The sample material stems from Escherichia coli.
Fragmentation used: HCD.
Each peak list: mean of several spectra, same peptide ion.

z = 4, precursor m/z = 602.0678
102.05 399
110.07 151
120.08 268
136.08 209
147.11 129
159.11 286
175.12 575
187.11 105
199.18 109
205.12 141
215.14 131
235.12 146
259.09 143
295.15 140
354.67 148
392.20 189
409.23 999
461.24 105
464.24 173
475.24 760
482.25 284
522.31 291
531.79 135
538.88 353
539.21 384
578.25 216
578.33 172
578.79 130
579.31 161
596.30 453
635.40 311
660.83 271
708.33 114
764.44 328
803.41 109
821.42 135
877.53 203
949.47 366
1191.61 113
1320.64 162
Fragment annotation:
  102.05 imm. E
  110.07 imm. H
  175.12 y1
  205.12 y3(2+)
  295.15 y2-NH3
  392.20 y3-NH3
  409.23 y3
  522.31 y4
  635.40 y5
  708.33 b12(2+)
  764.44 y6
  821.42 b14(2+)
  877.53 y7
Interpretation: M[Oxidation]TTNTHTLQIEEILELLPHR
Confidence: 90%
Alternative assignments: -
Elemental formula: C104H173N29O34S; Protein: 3-hydroxyacyl-[acyl-carrier-protein] dehydratase FabZ (fabZ, P0A6Q6); Position in protein: 1-20; Protein's organism: Escherichia coli; Order taken from the database: M1-E12, P18-H19